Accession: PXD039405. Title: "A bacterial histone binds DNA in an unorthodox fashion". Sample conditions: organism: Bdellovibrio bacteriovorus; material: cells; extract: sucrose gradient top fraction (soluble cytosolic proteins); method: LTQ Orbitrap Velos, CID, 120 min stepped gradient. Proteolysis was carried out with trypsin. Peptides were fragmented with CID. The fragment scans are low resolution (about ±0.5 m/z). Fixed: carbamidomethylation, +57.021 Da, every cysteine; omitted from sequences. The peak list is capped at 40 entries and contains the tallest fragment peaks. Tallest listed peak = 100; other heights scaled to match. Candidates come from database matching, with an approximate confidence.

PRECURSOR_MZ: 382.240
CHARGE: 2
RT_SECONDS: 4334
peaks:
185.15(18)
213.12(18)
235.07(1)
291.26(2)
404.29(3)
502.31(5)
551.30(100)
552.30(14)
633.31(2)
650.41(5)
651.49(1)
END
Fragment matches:
m/z 291.26: y3 +SGK
m/z 404.29: y4 +I
m/z 551.30: y5 +F
m/z 650.41: y6 +V
m/z 213.12: b2 +IV
m/z 185.15: a2
m/z 552.30: y5 M+1
m/z 651.49: y6 M+1
Candidates:
1. IVFISGK - 0.99
Modified residues: none
Elemental formula: C37H62N8O9
Bond coverage: 4 of 6
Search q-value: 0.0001
Measured neutral mass: 762.465 Da
Order taken from the database: S5-K7